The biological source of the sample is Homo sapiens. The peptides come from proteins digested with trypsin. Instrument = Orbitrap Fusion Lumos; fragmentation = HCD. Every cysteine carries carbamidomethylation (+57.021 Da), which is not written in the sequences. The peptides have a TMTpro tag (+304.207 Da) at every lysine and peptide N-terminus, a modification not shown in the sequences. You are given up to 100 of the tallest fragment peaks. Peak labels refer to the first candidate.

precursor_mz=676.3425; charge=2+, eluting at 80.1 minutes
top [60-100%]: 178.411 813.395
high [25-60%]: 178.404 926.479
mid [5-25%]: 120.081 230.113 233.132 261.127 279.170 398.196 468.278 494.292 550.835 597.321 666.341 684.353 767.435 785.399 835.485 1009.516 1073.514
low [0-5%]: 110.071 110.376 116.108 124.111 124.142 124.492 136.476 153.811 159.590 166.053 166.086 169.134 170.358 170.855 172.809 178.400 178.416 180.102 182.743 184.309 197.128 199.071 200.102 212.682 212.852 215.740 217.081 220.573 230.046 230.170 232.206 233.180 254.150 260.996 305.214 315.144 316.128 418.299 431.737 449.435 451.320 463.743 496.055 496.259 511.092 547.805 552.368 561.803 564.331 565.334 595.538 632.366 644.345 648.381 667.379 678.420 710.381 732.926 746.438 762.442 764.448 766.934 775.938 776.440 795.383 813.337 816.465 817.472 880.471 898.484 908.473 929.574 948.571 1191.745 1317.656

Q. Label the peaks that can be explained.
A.
166.086  y1+ +F
279.170  y2+ +I
468.278  b1+ +Y
597.321  b2+ +E
684.353  b3+ +S
813.395  b4+ +E
926.479  b5+ +L
1073.514  b6+ +M(ox)
666.341  b3-H2O+
795.383  b4-H2O+
908.473  b5-H2O+
1009.516  b6-CH4SO+
785.399  a4+
898.484  a5+
644.345  precursor-CH4SO++
120.081  imm. F
305.214  intact tag

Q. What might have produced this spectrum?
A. YESELM(ox)IF [almost certain]

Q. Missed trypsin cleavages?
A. None.